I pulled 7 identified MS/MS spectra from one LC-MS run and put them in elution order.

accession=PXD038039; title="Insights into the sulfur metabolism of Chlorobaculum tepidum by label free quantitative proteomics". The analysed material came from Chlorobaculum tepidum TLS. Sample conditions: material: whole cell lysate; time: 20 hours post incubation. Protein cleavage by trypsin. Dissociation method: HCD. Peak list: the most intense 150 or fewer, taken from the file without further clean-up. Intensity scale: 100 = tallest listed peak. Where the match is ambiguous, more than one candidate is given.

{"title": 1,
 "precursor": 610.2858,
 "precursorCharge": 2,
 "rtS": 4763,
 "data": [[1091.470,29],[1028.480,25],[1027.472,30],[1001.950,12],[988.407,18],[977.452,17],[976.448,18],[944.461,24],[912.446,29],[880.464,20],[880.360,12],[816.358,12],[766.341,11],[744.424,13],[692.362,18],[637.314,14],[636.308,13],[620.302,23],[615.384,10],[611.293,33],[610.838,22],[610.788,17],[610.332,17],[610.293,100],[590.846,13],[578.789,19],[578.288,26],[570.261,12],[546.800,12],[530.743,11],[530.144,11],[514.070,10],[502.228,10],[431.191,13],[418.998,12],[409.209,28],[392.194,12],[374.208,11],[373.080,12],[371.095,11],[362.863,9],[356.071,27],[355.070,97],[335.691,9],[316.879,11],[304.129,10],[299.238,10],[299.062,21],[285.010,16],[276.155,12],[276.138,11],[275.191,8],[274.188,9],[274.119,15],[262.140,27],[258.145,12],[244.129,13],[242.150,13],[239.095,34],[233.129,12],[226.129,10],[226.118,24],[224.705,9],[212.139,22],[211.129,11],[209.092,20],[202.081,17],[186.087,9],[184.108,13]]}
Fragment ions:
mz,ion
262.140,y(2) +DK
409.209,y(3) +F
976.448,y(8)
1091.470,y(9) +D
244.129,b(2) +KD
692.362,y(6)-CH4SO
912.446,y(8)-CH4SO
1027.472,y(9)-CH4SO
226.118,b(2)-H2O
578.288,p-CH4SO 2+
578.789,p-CH4SO 2+ isotope
977.452,y(8) isotope
1028.480,y(9)-CH4SO isotope
First choice: KDGYSM[Oxidation]IFDK [0.90]

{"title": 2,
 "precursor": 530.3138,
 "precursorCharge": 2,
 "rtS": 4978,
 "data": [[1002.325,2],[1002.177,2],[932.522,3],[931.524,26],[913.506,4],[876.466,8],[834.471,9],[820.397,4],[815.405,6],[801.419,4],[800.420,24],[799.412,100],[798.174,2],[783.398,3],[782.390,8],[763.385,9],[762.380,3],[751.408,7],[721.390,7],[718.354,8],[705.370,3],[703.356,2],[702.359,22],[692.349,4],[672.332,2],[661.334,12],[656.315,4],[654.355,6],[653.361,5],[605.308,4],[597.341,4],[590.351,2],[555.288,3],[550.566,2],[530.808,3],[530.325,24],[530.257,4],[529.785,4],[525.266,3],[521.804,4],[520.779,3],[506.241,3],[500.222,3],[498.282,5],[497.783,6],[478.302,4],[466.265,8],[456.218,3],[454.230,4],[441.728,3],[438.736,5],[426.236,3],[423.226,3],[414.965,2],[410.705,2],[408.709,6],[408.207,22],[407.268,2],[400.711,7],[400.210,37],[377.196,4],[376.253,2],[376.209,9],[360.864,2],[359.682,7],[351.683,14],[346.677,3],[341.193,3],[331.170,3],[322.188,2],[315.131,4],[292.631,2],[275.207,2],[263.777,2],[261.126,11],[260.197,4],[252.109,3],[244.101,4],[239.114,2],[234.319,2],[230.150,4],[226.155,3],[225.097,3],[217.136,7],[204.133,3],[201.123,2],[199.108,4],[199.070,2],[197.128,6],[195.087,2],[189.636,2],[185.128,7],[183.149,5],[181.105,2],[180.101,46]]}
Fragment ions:
mz,ion
260.197,y(2) +LK
407.268,y(3) +F
478.302,y(4) +A
721.390,y(6) +NE
834.471,y(7) +L
931.524,y(8) +P
466.265,y(8) 2+
226.155,b(2) +KP
653.361,b(6)
913.506,b(8) +FL
521.804,p-NH3 2+
932.522,y(8) isotope
First choice: KPLNEAFLK [0.90]
Looks chimeric with: IM[Oxidation]PPVEAMR, 2+, precursor 530.27. Ions: b(2) 261.126, y(3) 377.196, y(4) 506.241, y(5) 605.308, y(6) 702.359, y(7) 799.412

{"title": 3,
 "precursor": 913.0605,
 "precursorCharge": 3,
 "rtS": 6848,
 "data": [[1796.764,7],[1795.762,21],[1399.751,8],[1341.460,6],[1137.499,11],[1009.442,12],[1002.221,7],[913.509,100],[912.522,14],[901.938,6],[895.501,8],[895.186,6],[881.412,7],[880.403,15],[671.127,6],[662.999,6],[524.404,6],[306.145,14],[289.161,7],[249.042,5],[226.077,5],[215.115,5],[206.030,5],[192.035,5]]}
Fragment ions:
mz,ion
289.161,y(2) +NR
880.403,y(7)
1009.442,y(8) +E
1137.499,y(9) +Q
1795.762,y(15)
306.145,b(3) +TGF
881.412,y(7) isotope
1796.764,y(15) isotope
First choice: TGFAEGAGNHPAETEMQEGFNSWNR [0.90]

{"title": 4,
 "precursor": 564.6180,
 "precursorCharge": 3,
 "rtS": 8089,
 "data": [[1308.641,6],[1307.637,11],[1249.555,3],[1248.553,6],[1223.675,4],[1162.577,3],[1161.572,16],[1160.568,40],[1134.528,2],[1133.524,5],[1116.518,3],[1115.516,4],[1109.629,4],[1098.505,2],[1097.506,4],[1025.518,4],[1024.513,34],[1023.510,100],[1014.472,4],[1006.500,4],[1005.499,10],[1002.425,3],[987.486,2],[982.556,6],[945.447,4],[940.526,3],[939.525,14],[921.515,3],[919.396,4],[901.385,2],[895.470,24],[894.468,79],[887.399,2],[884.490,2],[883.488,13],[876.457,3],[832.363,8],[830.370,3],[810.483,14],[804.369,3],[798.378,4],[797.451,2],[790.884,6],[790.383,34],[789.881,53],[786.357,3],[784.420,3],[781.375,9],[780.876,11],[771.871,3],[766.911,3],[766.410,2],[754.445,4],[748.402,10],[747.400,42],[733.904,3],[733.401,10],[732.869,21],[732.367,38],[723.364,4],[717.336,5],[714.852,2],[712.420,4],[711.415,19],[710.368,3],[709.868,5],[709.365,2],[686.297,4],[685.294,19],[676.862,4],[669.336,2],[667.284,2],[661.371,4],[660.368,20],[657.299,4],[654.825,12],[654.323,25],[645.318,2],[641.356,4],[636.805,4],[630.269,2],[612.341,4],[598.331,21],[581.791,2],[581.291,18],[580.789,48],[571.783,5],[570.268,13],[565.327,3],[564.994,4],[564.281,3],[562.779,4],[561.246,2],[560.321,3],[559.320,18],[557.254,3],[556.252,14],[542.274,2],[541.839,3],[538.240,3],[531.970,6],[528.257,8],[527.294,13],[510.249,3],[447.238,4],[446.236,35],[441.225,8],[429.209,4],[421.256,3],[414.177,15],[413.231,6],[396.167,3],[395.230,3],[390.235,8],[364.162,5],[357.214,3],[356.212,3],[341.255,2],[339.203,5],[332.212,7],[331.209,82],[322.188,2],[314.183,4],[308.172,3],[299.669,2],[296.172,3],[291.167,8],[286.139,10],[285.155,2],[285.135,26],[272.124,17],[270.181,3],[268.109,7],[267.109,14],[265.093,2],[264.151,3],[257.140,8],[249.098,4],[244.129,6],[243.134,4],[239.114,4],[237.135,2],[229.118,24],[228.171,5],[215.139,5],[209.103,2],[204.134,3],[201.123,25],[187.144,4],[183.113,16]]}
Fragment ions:
mz,ion
331.209,y(3) +GVR
446.236,y(4) +D
559.320,y(5) +I
660.368,y(6) +T
747.400,y(7) +S
894.468,y(8) +F
1023.510,y(9) +E
1160.568,y(10) +H
580.789,y(10) 2+
1307.637,y(11) +F
654.323,y(11) 2+
732.367,y(13) 2+ +GV
789.881,y(14) 2+ +D
229.118,b(2) +ID
669.336,b(6)
798.378,b(7) +E
945.447,b(8) +F
1133.524,b(10) +ST
314.183,y(3)-NH3
429.209,y(4)-NH3
876.457,y(8)-H2O
1005.499,y(9)-H2O
571.783,y(10)-H2O 2+
645.318,y(11)-H2O 2+
723.364,y(13)-H2O 2+
780.876,y(14)-H2O 2+
1014.472,b(9)-H2O
1115.516,b(10)-H2O
201.123,a(2)
187.144,internal-TI-CO
215.139,internal-TI
239.114,internal-HE-CO
249.098,internal-HE-H2O
257.140,internal-FH-CO
267.109,internal-HE
272.124,internal-DGV
285.135,internal-FH
286.139,internal-IDG
396.167,internal-FHE-H2O
414.177,internal-FHE
441.225,internal-GVFH
561.246,internal-FHEF
332.212,y(3) isotope
447.238,y(4) isotope
560.321,y(5) isotope
581.291,y(10) 2+ isotope
581.791,y(10) 2+ 2nd isotope
654.825,y(11) 2+ isotope
661.371,y(6) isotope
732.869,y(13) 2+ isotope
748.402,y(7) isotope
781.375,y(14)-H2O 2+ isotope
790.383,y(14) 2+ isotope
790.884,y(14) 2+ 2nd isotope
895.470,y(8) isotope
1006.500,y(9)-H2O isotope
1024.513,y(9) isotope
1025.518,y(9) 2nd isotope
1116.518,b(10)-H2O isotope
1134.528,b(10) isotope
1161.572,y(10) isotope
1162.577,y(10) 2nd isotope
1308.641,y(11) isotope
First choice: IDGVFHEFSTIDGVR [0.99]
Looks chimeric with: VKLENGLEVLAHVSGK, 3+, precursor 564.99. Ions: y(2) 204.134, b(2) 228.171, y(3) 291.167, b(3) 341.255, y(4) 390.235, y(5) 527.294, y(6) 598.331, y(7) 711.415, b(7) 754.445, y(8) 810.483, b(8) 883.488, y(9) 939.525, b(9) 982.556, y(11) 1109.629, y(12) 1223.675

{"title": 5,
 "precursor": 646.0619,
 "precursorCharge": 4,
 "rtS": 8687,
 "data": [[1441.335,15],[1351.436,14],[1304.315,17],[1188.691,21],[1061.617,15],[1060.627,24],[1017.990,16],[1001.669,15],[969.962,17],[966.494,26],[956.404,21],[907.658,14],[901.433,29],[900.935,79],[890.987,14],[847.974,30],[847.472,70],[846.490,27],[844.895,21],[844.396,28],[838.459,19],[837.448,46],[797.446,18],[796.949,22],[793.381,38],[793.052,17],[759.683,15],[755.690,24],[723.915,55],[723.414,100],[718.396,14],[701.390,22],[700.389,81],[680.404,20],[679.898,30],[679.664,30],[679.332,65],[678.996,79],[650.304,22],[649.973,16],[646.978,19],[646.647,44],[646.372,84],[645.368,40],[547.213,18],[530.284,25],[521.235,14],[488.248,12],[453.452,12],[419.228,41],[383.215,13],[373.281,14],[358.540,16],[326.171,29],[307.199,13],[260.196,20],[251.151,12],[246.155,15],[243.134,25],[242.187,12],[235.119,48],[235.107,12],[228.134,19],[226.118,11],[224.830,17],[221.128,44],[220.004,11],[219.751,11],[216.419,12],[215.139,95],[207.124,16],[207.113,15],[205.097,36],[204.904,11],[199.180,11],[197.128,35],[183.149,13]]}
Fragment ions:
mz,ion
246.155,y(2) +AR
383.215,y(3) +H
530.284,y(4) +F
700.389,y(6) +GL
837.448,y(7) +H
419.228,y(7) 2+
966.494,y(8) +E
844.396,y(14) 2+
900.935,y(15) 2+ +L
1017.990,y(17) 2+ +PH
678.996,y(17) 3+
793.052,y(20) 3+ +IND
205.097,b(2) +GF
679.332,y(17) 3+ isotope
679.664,y(17) 3+ 2nd isotope
701.390,y(6) isotope
793.381,y(20) 3+ isotope
844.895,y(14) 2+ isotope
901.433,y(15) 2+ isotope
First choice: GFINDPHLNDTYDIEHGLFHAR [0.90]
Looks chimeric with: EITFSGLQTIKESELLK, 3+, precursor 646.03. Ions: b(2) 243.134, y(2) 260.196, y(3) 373.281, y(6) 718.396, y(7) 846.490, y(9) 1060.627, y(10) 1188.691

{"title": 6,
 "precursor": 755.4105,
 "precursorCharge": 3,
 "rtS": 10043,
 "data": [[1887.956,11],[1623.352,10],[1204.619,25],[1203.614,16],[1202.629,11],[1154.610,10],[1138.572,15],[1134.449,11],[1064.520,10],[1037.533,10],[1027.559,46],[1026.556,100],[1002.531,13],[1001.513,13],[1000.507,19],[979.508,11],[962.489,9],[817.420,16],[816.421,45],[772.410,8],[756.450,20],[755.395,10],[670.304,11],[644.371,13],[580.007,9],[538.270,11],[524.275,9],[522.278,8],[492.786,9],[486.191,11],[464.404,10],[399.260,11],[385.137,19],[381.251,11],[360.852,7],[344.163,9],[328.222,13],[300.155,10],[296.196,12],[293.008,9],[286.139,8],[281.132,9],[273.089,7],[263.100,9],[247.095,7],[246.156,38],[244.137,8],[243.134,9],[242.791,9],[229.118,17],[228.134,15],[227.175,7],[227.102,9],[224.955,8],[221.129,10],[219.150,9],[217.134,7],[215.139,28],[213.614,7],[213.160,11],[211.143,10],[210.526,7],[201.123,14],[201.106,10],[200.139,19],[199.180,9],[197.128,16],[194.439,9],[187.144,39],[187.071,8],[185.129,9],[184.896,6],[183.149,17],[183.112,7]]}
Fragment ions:
mz,ion
246.156,y(2) +AR
644.371,y(6)
816.421,y(8) +GD
1026.556,y(10) +PI
1154.610,y(11) +Q
215.139,b(2) +TI
328.222,b(3) +L
399.260,b(4) +A
197.128,b(2)-H2O
381.251,b(4)-H2O
979.508,b(10)-H2O
187.144,a(2)
286.139,internal-IGD
300.155,internal-DLA
385.137,internal-GPDD
670.304,internal-PDDTIQ
817.420,y(8) isotope
1027.559,y(10) isotope
First choice: TILALGPDDTIQPIGDLAVDAR [0.90]

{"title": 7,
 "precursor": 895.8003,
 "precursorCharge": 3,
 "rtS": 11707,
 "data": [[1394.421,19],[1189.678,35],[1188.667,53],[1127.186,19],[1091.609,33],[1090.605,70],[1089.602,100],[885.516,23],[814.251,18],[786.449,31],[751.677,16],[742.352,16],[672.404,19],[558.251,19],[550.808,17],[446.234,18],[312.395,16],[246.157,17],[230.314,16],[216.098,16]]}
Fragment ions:
mz,ion
246.157,y(2) +AR
446.234,y(4) +EA
672.404,y(6) +LL
786.449,y(7) +N
885.516,y(8) +V
1089.602,y(10) +GF
1188.667,y(11) +V
216.098,internal-TN
1090.605,y(10) isotope
1091.609,y(10) 2nd isotope
1189.678,y(11) isotope
First choice: YSLTNPASYVSSNIVGFVNLLEAAR [0.90]